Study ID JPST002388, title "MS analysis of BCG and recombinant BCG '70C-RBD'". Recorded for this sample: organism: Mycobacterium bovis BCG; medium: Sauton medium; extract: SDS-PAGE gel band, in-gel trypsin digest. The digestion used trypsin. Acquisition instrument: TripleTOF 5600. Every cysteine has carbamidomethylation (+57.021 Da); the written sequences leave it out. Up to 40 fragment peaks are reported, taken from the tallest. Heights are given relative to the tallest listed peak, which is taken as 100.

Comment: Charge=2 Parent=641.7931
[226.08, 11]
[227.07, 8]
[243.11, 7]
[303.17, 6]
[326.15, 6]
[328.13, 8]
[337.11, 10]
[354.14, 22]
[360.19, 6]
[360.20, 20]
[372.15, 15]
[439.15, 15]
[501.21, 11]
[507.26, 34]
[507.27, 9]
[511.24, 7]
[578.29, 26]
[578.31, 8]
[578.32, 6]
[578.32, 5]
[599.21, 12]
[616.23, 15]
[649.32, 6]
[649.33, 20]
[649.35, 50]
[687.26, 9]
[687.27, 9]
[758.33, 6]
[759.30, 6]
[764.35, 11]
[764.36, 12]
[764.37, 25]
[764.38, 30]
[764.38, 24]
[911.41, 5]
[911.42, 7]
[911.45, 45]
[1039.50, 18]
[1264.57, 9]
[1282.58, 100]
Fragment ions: y3 +GAR at 303.17, y4 +G at 360.20, y5 +F at 507.27, y6 +A at 578.31, y7 +A at 649.35, y8 +D at 764.37, y9 +F at 911.45, y10 +Q at 1039.50, b3 +ENQ at 372.15, b2-H2O at 226.08, b2-NH3 at 227.07, b3-H2O at 354.14, b4-H2O at 501.21, b5-H2O at 616.23, b6-H2O at 687.27, b7-H2O at 758.33, b7-NH3 at 759.30
Leading candidate: ENQFDAAFGGAR
Certainty: high
Modified residues: none | Calculated mass: 1281.5738 Da | Mass error: -1.7 ppm | Share of listed intensity explained: 43% | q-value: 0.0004 | Precursor neutral mass: 1281.572 Da | Order not shown by the fragments: E1-N2, G10-R12